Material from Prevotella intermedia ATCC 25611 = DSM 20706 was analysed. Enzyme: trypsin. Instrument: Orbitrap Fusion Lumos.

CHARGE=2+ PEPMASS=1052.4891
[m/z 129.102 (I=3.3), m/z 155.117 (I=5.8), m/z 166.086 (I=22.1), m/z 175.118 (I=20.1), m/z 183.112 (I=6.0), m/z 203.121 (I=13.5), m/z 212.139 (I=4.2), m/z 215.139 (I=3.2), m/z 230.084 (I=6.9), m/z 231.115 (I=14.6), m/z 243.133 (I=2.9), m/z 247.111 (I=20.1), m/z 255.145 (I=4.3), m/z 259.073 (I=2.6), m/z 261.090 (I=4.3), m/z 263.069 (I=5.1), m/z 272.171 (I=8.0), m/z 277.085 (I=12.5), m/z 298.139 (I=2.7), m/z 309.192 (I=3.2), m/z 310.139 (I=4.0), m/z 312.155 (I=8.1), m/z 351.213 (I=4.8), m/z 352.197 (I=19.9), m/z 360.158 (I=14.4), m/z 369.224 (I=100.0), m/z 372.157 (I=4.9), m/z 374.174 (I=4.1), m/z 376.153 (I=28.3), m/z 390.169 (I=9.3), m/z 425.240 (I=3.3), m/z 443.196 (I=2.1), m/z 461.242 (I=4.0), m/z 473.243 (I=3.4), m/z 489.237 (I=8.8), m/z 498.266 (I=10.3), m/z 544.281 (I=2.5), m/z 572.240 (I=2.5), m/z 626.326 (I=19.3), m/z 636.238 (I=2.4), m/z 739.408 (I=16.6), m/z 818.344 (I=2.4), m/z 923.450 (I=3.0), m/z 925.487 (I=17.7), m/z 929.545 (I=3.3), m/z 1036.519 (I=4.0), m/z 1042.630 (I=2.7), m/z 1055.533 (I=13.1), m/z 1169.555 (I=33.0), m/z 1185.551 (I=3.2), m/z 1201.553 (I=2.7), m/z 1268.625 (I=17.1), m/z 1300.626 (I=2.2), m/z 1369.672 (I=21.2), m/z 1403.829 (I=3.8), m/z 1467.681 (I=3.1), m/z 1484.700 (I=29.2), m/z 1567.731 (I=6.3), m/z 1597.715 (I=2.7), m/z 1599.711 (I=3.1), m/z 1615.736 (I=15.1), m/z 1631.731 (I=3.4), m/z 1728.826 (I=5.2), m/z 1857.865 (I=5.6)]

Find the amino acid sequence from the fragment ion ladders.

The precursor at m/z 1052.4891 with charge 2+ has a neutral mass of 2102.964 Da.

y series, read from the C-terminus, starting from water plus a proton (19.018):
y1 175.118: +156.100 = R
y2 272.171: +97.053 = P
y3 369.224: +97.053 = P
y4 498.266: +129.042 = E
y5 626.326: +128.060 = Q
y6 739.408: +113.082 = L/I
y7 925.487: +186.079 = W
y9 1169.555: +244.068 = a gap consistent with D + E
y10 1268.625: +99.070 = V
y11 1369.672: +101.047 = T
y12 1484.700: +115.028 = D
y13 1615.736: +131.036 = M
y14 1728.826: +113.090 = L/I
y15 1857.865: +129.039 = E
Last y ion to MH+: 246.11 = a gap consistent with M(+15.99) + V

b series read N-terminus first; origin at a proton (1.007):
b2 247.111: +246.104 = a gap consistent with M(+15.99) + V
b3 376.153: +129.042 = E
b4 489.237: +113.084 = L/I

Combined: [246.104]ELMDTV[244.068]WLQEPPR. These steps give only the mass of each gap. Mass does not tell L from I, so L stands for either.

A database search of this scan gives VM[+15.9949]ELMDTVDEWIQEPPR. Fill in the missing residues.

- VM[+15.9949]: calculated 246.104, observed 246.104
- DE: calculated 244.070, observed 244.068
The whole peptide comes to 2102.965 Da, against 2102.964 measured.

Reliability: confident, 99%
Fragment matches:
| m/z | ion |
|---|---|
| 175.118 | y1 |
| 183.112 | b2-CH4SO |
| 215.139 | internal EL-CO |
| 243.133 | internal EL |
| 247.111 | b2 |
| 255.145 | y2-NH3 |
| 259.073 | internal M[+15.9949]E-H2O |
| 272.171 | y2 |
| 277.085 | internal M[+15.9949]E |
| 312.155 | b3-CH4SO |
| 351.213 | y3-H2O |
| 352.197 | y3-NH3 |
| 360.158 | internal LMD |
| 369.224 | y3 |
| 372.157 | internal M[+15.9949]EL-H2O |
| 374.174 | internal ELM |
| 376.153 | b3 |
| 390.169 | internal M[+15.9949]EL |
| 425.240 | b4-CH4SO |
| 461.242 | a4 |
| 489.237 | b4 |
| 498.266 | y4 |
| 626.326 | y5 |
| 739.408 | y6 |
| 818.344 | b7-H2O |
| 925.487 | y7 |
| 1036.519 | y8-H2O |
| 1169.555 | y9 |
| 1268.625 | y10 |
| 1369.672 | y11 |
| 1467.681 | y12-NH3 |
| 1484.700 | y12 |
| 1597.715 | y13-H2O |
| 1615.736 | y13 |
| 1728.826 | y14 |
| 1857.865 | y15 |